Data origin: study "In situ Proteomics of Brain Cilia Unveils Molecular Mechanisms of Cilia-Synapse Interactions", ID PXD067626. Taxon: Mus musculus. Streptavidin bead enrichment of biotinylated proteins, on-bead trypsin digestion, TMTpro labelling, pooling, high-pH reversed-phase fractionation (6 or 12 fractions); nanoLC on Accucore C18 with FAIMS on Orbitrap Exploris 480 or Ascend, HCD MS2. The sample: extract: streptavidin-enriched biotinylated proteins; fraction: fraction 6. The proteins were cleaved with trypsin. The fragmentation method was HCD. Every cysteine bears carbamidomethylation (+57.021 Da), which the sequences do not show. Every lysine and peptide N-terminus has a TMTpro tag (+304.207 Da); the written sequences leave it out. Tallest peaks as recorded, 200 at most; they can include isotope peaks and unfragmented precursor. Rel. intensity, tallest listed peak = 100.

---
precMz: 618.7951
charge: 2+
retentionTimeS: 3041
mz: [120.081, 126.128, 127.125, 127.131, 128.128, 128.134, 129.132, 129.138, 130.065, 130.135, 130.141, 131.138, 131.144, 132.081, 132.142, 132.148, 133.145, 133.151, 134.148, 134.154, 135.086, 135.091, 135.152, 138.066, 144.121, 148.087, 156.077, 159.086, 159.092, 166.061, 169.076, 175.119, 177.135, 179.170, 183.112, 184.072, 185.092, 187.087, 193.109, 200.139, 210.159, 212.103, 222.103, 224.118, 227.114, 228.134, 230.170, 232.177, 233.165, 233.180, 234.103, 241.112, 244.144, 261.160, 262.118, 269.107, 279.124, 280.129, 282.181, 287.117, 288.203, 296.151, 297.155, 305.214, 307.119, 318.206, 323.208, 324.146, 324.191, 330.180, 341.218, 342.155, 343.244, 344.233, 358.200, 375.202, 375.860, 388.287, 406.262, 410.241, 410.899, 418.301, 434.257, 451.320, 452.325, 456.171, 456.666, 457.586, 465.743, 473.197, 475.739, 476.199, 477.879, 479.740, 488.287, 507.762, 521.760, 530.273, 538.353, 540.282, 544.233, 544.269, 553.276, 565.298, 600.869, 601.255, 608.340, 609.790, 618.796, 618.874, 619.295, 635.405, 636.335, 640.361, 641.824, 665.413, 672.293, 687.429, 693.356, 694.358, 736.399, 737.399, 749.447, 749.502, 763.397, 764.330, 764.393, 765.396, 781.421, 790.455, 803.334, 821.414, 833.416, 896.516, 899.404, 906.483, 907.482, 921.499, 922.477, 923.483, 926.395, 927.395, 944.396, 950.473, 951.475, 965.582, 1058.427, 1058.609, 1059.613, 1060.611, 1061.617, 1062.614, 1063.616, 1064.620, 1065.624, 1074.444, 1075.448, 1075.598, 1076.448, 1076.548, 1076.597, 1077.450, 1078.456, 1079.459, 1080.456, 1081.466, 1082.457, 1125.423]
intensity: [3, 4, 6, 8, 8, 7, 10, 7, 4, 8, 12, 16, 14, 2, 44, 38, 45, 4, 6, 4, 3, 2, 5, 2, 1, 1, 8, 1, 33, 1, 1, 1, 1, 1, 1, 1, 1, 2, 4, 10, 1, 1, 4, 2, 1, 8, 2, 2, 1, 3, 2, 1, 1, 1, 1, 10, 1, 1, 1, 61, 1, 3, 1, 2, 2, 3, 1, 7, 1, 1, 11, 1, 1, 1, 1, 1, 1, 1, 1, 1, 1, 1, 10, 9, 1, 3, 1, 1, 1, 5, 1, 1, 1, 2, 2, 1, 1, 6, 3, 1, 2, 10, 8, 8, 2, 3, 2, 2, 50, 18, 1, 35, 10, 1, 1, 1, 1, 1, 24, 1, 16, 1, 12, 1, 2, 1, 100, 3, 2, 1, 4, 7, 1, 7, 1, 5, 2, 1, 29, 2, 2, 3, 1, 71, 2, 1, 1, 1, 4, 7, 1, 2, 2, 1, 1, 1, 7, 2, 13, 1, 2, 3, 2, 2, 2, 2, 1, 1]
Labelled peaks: [(126.128, "tag reporter"), (127.125, "tag reporter"), (127.131, "tag reporter"), (128.128, "tag reporter"), (128.134, "tag reporter"), (129.132, "tag reporter"), (129.138, "tag reporter"), (130.135, "tag reporter"), (130.141, "tag reporter"), (131.138, "tag reporter"), (131.144, "tag reporter"), (132.142, "tag reporter"), (132.148, "tag reporter"), (133.145, "tag reporter"), (133.151, "tag reporter"), (134.148, "tag reporter"), (134.154, "tag reporter"), (135.152, "tag reporter"), (159.092, "Imm-W"), (269.107, "y2-H2O"), (287.117, "y2"), (296.151, "int. WH-CO"), (297.155, "int. WH-CO 13C"), (305.214, "tag ion"), (324.146, "int. WH"), (406.262, "a1"), (434.257, "b1"), (473.197, "y3"), (544.233, "y4"), (544.269, "b7(2+)"), (565.298, "b2"), (601.255, "y5"), (608.340, "a3"), (609.790, "precursor-H2O(2+)"), (618.796, "precursor(2+)"), (619.295, "precursor(2+) 13C"), (636.335, "b3"), (672.293, "y6"), (693.356, "b4"), (694.358, "b4 13C"), (736.399, "a5"), (737.399, "a5 13C"), (764.393, "b5"), (765.396, "b5 13C"), (803.334, "y7"), (922.477, "a6"), (923.483, "a6 13C"), (950.473, "b6"), (951.475, "b6 13C")]
Suggested sequence: EMAGAWHM
Estimated confidence: 0.99
Could also be: -
Precursor error: +0.4 ppm
Matched intensity: 69%
Bond coverage: 7 of 7
Protein match: Phosphatidylinositol 4-kinase alpha (Pi4ka, E9Q3L2)
Position in protein: 1254-1261
Protein's organism: Mus musculus